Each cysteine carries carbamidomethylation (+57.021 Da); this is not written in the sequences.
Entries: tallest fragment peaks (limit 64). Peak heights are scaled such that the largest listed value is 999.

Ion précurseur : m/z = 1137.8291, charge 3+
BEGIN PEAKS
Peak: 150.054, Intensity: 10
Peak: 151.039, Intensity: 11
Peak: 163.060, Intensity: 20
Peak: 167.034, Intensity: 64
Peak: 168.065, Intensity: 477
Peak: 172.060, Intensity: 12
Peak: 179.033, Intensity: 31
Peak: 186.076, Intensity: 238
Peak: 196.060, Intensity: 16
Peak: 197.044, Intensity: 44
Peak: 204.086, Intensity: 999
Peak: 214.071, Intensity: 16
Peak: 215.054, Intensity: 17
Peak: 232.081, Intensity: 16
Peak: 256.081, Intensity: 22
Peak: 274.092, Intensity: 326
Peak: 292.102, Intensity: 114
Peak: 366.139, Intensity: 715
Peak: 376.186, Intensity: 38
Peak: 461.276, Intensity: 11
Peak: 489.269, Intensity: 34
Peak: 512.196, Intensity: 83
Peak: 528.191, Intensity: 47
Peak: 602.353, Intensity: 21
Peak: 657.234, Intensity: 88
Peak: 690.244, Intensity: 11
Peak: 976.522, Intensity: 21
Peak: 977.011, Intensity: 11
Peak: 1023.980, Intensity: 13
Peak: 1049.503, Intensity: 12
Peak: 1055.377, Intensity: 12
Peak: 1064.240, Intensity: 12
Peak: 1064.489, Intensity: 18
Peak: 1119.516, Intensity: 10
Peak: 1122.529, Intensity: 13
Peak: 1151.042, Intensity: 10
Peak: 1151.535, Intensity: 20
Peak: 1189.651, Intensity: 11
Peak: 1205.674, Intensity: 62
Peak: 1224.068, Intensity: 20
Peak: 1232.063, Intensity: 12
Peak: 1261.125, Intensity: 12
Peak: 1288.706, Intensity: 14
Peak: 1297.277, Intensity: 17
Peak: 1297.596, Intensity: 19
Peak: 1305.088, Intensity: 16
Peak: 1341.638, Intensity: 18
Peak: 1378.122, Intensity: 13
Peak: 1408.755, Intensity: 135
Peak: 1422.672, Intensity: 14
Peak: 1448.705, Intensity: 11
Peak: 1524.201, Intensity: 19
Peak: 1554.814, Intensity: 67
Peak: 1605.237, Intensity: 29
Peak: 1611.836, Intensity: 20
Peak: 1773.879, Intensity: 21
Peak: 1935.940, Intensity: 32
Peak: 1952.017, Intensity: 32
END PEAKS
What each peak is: b3 +LDF 376.19, b4 +I 489.27, b5 +I 602.35, a4 461.28, HexNAc-2H2O oxonium 168.07, HexNAc-H2O oxonium 186.08, HexNAc oxonium 204.09, NeuAc-H2O oxonium 274.09, NeuAc oxonium 292.10, HexHexNAc oxonium 366.14, HexHexNAcFuc oxonium 512.20, Hex2HexNAc oxonium 528.19, HexHexNAcNeuAc oxonium 657.23, Y5 2+ 1049.50, Y0 1205.67, Y1 1408.76, Y1+Fuc 1554.81, Y2 1611.84, Y3 1773.88, Y4 1935.94
Putative IDs:
#1 LDFIILNETK with an N-glycan of about 2206 Da, composition not settled	0.90

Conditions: Enzyme used for proteolysis: trypsin. Fragmentation by HCD.